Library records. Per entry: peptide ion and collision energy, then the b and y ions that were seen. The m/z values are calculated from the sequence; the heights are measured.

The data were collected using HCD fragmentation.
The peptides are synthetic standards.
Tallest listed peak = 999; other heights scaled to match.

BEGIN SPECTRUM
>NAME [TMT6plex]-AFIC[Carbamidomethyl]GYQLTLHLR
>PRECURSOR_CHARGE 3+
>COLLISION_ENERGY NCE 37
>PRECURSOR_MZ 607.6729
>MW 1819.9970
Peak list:
add_peak(175.119, 280) = y1
add_peak(213.135, 100) = y3^2
add_peak(269.677, 30) = y4^2
add_peak(288.203, 140) = y2
add_peak(301.207, 160) = b1
add_peak(320.200, 30) = y5^2
add_peak(425.262, 290) = y3
add_peak(448.276, 799) = b2
add_peak(538.346, 310) = y4
add_peak(561.360, 589) = b3
add_peak(639.394, 679) = y5
add_peak(721.390, 370) = b4
add_peak(752.478, 579) = y6
add_peak(778.412, 999) = b5
add_peak(880.536, 410) = y7
add_peak(941.475, 290) = b6
add_peak(1043.600, 60) = y8
add_peak(1069.534, 110) = b7
add_peak(1100.621, 100) = y9
END SPECTRUM

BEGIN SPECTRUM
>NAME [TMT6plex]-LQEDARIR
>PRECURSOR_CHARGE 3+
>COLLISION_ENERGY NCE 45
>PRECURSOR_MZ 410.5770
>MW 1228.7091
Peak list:
add_peak(175.119, 999) = y1
add_peak(222.656, 40) = y3^2
add_peak(258.174, 809) = y4^2
add_peak(288.203, 539) = y2
add_peak(315.688, 30) = y5^2
add_peak(343.254, 509) = b1
add_peak(380.209, 10) = y6^2
add_peak(444.238, 20) = y7^2
add_peak(444.304, 30) = y3
add_peak(471.313, 230) = b2
add_peak(515.341, 40) = y4
add_peak(600.355, 60) = b3
add_peak(630.368, 10) = y5
add_peak(715.382, 90) = b4
add_peak(759.411, 10) = y6
END SPECTRUM

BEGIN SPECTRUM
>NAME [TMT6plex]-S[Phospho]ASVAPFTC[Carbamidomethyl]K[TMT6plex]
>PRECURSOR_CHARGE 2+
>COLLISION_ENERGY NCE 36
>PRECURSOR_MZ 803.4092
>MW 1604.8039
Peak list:
add_peak(376.276, 699) = y1
add_peak(397.169, 250) = b1
add_peak(441.241, 30) = y5^2
add_peak(468.206, 30) = b2
add_peak(536.306, 490) = y2
add_peak(555.238, 40) = b3
add_peak(637.354, 440) = y3
add_peak(654.306, 50) = b4
add_peak(725.343, 150) = b5
add_peak(784.422, 130) = y4
add_peak(881.475, 999) = y5
add_peak(952.512, 340) = y6
add_peak(1051.581, 60) = y7
add_peak(1138.613, 40) = y8
add_peak(1209.650, 40) = y9
END SPECTRUM

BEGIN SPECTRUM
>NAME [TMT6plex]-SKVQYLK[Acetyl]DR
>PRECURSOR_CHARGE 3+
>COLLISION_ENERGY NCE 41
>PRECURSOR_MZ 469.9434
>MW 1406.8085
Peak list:
add_peak(175.119, 280) = y1
add_peak(287.171, 10) = y4^2
add_peak(290.146, 70) = y2
add_peak(445.297, 999) = b2
add_peak(460.251, 230) = y3
add_peak(544.366, 170) = b3
add_peak(573.336, 270) = y4
add_peak(672.424, 60) = b4
add_peak(736.399, 310) = y5
add_peak(864.457, 60) = y6
END SPECTRUM

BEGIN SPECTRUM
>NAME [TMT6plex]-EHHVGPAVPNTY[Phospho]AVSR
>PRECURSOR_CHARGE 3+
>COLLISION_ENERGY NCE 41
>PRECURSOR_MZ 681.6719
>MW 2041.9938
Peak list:
add_peak(175.119, 100) = y1
add_peak(248.639, 10) = b2^2
add_peak(262.151, 90) = y2
add_peak(317.169, 559) = b3^2
add_peak(359.213, 210) = b1
add_peak(361.219, 30) = y3
add_peak(366.703, 150) = b4^2
add_peak(395.214, 420) = b5^2
add_peak(432.257, 60) = y4
add_peak(443.740, 160) = b6^2
add_peak(479.259, 210) = b7^2
add_peak(494.218, 70) = y8^2
add_peak(496.272, 999) = b2
add_peak(528.793, 30) = b8^2
add_peak(633.331, 410) = b3
add_peak(634.341, 110) = b10^2
add_peak(675.286, 50) = y5
add_peak(732.399, 140) = b4
add_peak(776.334, 90) = y6
add_peak(789.421, 100) = b5
add_peak(890.377, 120) = y7
add_peak(957.510, 30) = b7
add_peak(987.430, 529) = y8
add_peak(1056.579, 10) = b8
add_peak(1086.498, 40) = y9
add_peak(1157.535, 30) = y10
add_peak(1254.588, 20) = y11
add_peak(1311.609, 30) = y12
END SPECTRUM

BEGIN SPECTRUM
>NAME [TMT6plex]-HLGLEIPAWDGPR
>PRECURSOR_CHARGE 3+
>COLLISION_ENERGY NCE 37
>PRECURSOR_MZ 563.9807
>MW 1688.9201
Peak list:
add_peak(175.119, 90) = y1
add_peak(240.660, 40) = b2^2
add_peak(269.171, 330) = b3^2
add_peak(272.172, 20) = y2
add_peak(325.713, 210) = b4^2
add_peak(329.193, 959) = y3
add_peak(367.229, 350) = b1
add_peak(390.234, 500) = b5^2
add_peak(399.698, 200) = y7^2
add_peak(444.220, 90) = y4
add_peak(446.776, 30) = b6^2
add_peak(480.313, 200) = b2
add_peak(537.335, 579) = b3
add_peak(630.299, 280) = y5
add_peak(650.419, 370) = b4
add_peak(701.337, 280) = y6
add_peak(779.461, 809) = b5
add_peak(798.389, 999) = y7
add_peak(892.545, 100) = b6
add_peak(911.473, 50) = y8
add_peak(1040.516, 20) = y9
END SPECTRUM

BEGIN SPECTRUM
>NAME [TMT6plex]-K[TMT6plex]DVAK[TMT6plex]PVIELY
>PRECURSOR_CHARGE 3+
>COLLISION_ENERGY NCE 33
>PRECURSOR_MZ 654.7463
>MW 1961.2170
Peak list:
add_peak(182.081, 407) = y1
add_peak(294.218, 74) = b1^2
add_peak(295.165, 296) = y2
add_peak(351.731, 999) = b2^2
add_peak(401.265, 222) = b3^2
add_peak(436.784, 111) = b4^2
add_peak(615.413, 814) = b5^2
add_peak(702.455, 74) = b2
add_peak(713.473, 370) = b7^2
add_peak(733.413, 111) = y6
add_peak(770.016, 333) = b8^2
add_peak(834.537, 851) = b9^2
add_peak(891.079, 148) = b10^2
add_peak(1090.671, 37) = y7
add_peak(1260.776, 74) = y9
END SPECTRUM

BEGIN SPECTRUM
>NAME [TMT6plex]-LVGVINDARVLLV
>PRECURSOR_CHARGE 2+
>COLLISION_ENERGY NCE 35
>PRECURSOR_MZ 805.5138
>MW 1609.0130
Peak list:
add_peak(231.170, 50) = y2
add_peak(343.254, 490) = b1
add_peak(344.254, 40) = y3
add_peak(442.323, 260) = b2
add_peak(443.323, 30) = y4
add_peak(499.344, 160) = b3
add_peak(584.356, 190) = b9^2
add_peak(584.856, 60) = y11^2
add_peak(598.413, 270) = b4
add_peak(599.424, 50) = y5
add_peak(633.890, 80) = b10^2
add_peak(634.390, 10) = y12^2
add_peak(670.461, 999) = y6
add_peak(690.432, 180) = b11^2
add_peak(711.497, 170) = b5
add_peak(746.974, 150) = b12^2
add_peak(785.488, 30) = y7
add_peak(825.540, 60) = b6
add_peak(899.531, 50) = y8
add_peak(940.567, 519) = b7
add_peak(1011.604, 30) = b8
add_peak(1012.615, 120) = y9
add_peak(1111.683, 40) = y10
add_peak(1168.705, 270) = y11
add_peak(1267.773, 270) = y12
END SPECTRUM

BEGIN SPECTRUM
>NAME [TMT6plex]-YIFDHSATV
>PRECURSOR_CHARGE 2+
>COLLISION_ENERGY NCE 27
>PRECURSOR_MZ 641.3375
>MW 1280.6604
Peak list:
add_peak(110.071, 100) = imm. H
add_peak(219.134, 110) = y2
add_peak(290.171, 20) = y3
add_peak(377.203, 20) = y4
add_peak(393.234, 30) = b1
add_peak(453.240, 440) = b5^2
add_peak(496.756, 999) = b6^2
add_peak(506.318, 40) = b2
add_peak(514.262, 90) = y5
add_peak(532.274, 949) = b7^2
add_peak(582.798, 939) = b8^2
add_peak(629.289, 20) = y6
add_peak(653.386, 30) = b3
add_peak(768.413, 280) = b4
add_peak(905.472, 140) = b5
add_peak(992.504, 30) = b6
add_peak(1063.541, 20) = b7
END SPECTRUM

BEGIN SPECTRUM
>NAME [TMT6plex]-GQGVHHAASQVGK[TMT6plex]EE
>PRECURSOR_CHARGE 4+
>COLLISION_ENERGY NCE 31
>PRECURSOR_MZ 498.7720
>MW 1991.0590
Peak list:
add_peak(148.060, 150) = y1
add_peak(277.103, 40) = y2
add_peak(306.170, 30) = b7^3
add_peak(329.849, 60) = b8^3
add_peak(354.703, 30) = b5^2
add_peak(358.860, 110) = b9^3
add_peak(395.729, 140) = y5^2
add_peak(401.546, 130) = b10^3
add_peak(423.233, 220) = b6^2
add_peak(434.569, 20) = b11^3
add_peak(453.576, 10) = b12^3
add_peak(458.751, 390) = b7^2
add_peak(459.758, 40) = y6^2
add_peak(472.272, 20) = b3
add_peak(537.786, 350) = b9^2
add_peak(538.793, 30) = y8^2
add_peak(571.340, 40) = b4
add_peak(572.662, 450) = b13^3
add_peak(601.815, 999) = b10^2
add_peak(615.676, 200) = b14^3
add_peak(634.361, 210) = y3
add_peak(642.841, 30) = y10^2
add_peak(651.349, 90) = b11^2
add_peak(679.860, 20) = b12^2
add_peak(691.382, 889) = y4
add_peak(708.399, 140) = b5
add_peak(790.451, 170) = y5
add_peak(845.458, 20) = b6
END SPECTRUM

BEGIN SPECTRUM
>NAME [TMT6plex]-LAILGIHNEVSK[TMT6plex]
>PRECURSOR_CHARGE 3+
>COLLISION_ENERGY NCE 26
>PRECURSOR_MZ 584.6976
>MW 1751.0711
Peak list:
add_peak(343.254, 30) = b1
add_peak(376.276, 110) = y1
add_peak(403.234, 20) = y5^2
add_peak(414.291, 20) = b2
add_peak(463.308, 629) = y2
add_peak(471.764, 709) = y6^2
add_peak(474.316, 759) = b7^2
add_peak(527.375, 50) = b3
add_peak(528.306, 30) = y7^2
add_peak(531.337, 569) = b8^2
add_peak(556.817, 50) = y8^2
add_peak(562.376, 529) = y3
add_peak(595.858, 999) = b9^2
add_peak(613.359, 30) = y9^2
add_peak(640.460, 50) = b4
add_peak(645.393, 569) = b10^2
add_peak(669.901, 10) = y10^2
add_peak(688.909, 80) = b11^2
add_peak(691.419, 320) = y4
add_peak(697.481, 230) = b5
add_peak(705.419, 40) = y11^2
add_peak(805.462, 500) = y5
add_peak(810.565, 430) = b6
add_peak(942.521, 40) = y6
add_peak(947.624, 30) = b7
END SPECTRUM

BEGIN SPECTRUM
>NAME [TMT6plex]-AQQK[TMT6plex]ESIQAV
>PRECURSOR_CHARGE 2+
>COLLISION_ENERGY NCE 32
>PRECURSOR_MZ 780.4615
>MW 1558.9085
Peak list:
add_peak(118.086, 20) = y1
add_peak(301.207, 90) = b1
add_peak(317.182, 30) = y3
add_peak(429.266, 50) = b2
add_peak(522.316, 170) = b5^2
add_peak(557.324, 40) = b3
add_peak(565.832, 270) = b6^2
add_peak(566.332, 90) = y8^2
add_peak(622.374, 400) = b7^2
add_peak(686.403, 999) = b8^2
add_peak(721.922, 579) = b9^2
add_peak(1003.599, 20) = y7
add_peak(1043.625, 20) = b5
add_peak(1130.657, 30) = b6
add_peak(1131.657, 20) = y8
add_peak(1243.741, 40) = b7
add_peak(1259.716, 30) = y9
END SPECTRUM